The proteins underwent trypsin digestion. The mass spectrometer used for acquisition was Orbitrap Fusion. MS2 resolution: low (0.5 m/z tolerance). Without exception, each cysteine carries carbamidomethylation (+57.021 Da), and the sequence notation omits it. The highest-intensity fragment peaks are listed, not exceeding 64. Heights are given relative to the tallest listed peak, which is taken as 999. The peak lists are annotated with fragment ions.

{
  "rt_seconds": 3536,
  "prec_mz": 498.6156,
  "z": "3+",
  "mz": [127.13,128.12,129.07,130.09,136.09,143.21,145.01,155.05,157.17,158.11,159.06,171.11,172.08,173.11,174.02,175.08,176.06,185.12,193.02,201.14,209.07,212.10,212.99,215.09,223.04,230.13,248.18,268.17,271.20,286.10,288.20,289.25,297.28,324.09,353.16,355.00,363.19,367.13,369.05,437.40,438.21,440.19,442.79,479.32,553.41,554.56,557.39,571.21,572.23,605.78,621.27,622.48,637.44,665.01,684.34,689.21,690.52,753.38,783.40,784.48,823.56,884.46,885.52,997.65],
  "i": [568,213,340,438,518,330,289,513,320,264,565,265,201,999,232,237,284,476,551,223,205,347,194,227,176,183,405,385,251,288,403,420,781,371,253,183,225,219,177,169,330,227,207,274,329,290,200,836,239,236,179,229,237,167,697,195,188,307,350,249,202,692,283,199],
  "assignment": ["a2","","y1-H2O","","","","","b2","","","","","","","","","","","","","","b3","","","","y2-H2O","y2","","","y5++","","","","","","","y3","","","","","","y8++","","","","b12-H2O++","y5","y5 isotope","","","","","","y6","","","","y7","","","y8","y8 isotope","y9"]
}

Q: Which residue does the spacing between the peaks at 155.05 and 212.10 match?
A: The distance between the peaks is 57.05, which fits the residue mass of glycine (G), 57.02.

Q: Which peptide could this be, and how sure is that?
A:
1) GPGLTAITVLAHDTK - firm, 99%

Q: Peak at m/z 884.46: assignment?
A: The ion y8 gives the peak at m/z 884.46; it corresponds to the last 8 residues (TVLAHDTK), charge 1+.

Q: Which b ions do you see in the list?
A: b2 and b3.

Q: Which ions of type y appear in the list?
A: y2, y3, y5, y6, y7, y8 and y9.

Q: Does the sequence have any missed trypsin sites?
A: Count: 0.